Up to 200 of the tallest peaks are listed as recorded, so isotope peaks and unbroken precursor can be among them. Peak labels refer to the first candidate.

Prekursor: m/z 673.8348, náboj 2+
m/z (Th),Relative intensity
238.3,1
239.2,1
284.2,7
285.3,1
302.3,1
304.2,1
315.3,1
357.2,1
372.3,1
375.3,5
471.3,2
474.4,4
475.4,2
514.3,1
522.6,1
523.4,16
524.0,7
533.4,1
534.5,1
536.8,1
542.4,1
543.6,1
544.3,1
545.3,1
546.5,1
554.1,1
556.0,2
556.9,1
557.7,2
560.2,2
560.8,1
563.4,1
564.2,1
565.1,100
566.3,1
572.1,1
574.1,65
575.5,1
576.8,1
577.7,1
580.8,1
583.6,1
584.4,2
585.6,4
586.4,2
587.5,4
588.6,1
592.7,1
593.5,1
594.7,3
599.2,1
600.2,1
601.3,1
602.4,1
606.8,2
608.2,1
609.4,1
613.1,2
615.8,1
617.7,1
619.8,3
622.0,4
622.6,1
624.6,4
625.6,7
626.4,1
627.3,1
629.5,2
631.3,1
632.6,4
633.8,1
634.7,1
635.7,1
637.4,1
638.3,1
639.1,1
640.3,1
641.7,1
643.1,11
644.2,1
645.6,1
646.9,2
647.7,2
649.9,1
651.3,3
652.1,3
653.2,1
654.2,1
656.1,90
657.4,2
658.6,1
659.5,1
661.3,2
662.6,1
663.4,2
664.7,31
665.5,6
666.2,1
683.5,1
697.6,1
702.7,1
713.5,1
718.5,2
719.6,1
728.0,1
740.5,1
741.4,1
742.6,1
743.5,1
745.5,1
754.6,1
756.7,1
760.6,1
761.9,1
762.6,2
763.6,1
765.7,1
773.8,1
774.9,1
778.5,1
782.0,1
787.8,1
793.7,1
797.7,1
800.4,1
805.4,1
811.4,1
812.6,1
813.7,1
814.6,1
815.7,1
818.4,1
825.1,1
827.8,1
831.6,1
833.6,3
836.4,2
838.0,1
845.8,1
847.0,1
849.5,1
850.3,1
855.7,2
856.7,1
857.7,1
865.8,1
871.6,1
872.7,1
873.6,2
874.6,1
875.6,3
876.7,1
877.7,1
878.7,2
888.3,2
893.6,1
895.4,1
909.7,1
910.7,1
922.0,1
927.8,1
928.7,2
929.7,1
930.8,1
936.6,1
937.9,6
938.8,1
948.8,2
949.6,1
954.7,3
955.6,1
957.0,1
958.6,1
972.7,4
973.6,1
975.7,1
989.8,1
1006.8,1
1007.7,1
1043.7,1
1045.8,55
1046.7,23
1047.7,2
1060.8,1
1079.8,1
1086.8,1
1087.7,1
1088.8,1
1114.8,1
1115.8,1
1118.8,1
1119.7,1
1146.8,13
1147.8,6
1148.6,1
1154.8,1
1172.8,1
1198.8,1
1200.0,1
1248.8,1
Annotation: y3 at 375.3 | y4 at 474.4 | y5 at 587.5 | y6 at 718.5 | y7 at 833.6 | y9 at 1045.8 | y9(2+) at 523.4 | y10 at 1146.8 | y10(2+) at 574.1 | y11(2+) at 624.6 | b8 at 873.6 | b9 at 972.7 | y10-H2O(2+) at 565.1 | b3-H2O at 284.2 | b8-H2O at 855.7 | b9-H2O at 954.7 | p-H2O(2+) at 664.7 | y4 iso1 at 475.4 | y5 iso1 at 588.6 | y6 iso1 at 719.6 | b8-H2O iso1 at 856.7 | b8 iso1 at 874.6 | b9-H2O iso1 at 955.6 | b9 iso1 at 973.6 | y9 iso1 at 1046.7 | y10 iso1 at 1147.8
Putative IDs:
#1 VTTPDDMLVAER | 0.99
Intensity explained: 54% | Backbone bonds with an ion: 8 of 11 | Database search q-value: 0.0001 | Precursor neutral mass: 1345.655 Da | Residues the ladder does not order: P4-D5, A10-R12

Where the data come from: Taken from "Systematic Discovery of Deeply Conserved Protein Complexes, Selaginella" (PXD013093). The sample under study is from Selaginella moellendorffii. Conditions of this sample: run type: fraction series; material: green tissue; extract: native protein extract, size exclusion chromatography; fraction: SEC fraction 26. Proteolysis: trypsin. Spectra were acquired on Orbitrap Fusion Lumos. Fragment m/z values are accurate only to about 0.5.